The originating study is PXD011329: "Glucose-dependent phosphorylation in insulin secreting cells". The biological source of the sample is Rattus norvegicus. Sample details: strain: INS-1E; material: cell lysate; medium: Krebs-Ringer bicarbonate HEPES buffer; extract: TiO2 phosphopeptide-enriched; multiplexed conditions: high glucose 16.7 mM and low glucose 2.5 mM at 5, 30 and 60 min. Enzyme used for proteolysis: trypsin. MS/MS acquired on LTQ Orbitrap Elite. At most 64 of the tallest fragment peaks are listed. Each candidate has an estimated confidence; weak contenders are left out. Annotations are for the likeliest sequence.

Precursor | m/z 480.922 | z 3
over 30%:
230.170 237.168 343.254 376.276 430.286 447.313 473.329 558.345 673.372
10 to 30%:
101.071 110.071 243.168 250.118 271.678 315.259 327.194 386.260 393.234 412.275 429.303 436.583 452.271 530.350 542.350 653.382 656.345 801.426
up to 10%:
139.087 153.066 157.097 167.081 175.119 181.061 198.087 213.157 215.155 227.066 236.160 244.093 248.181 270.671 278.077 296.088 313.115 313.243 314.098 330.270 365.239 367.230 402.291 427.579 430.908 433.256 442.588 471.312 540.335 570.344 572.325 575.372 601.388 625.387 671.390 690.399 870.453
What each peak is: y1 = 376.276, y2 = 473.329, y2++ = 237.168, b1 = 343.254, b2 = 430.286, b3 = 558.345, b4 = 673.372, b5 = 801.426, y3-H3PO4 = 542.350, y3-H3PO4++ = 271.678, b2-H2O = 412.275, b3-H2O = 540.335, b4-NH3 = 656.345, b6-H3PO4 = 870.453, a1 = 315.259, a2 = 402.291, a3 = 530.350, internal QD = 244.093, Imm-Q = 101.071, cleaved tag = 230.170
Proposed sequence: [TMT6plex]-ISQDQS[Phospho]PK[TMT6plex] (99%)
Modified residues: a TMT 6/10/11-plex tag on the N-terminus, phosphorylation on S6 and a TMT 6/10/11-plex tag on K8 | Theoretical neutral mass: 1439.7427 Da | Backbone bonds with an ion: 7 of 7 | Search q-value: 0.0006 | Protein: G-protein coupled receptor family C group 5 member C (Gprc5c, Q3KRC4) | Residues: 429-436 | Species: Rattus norvegicus | Measured neutral mass: 1439.744 Da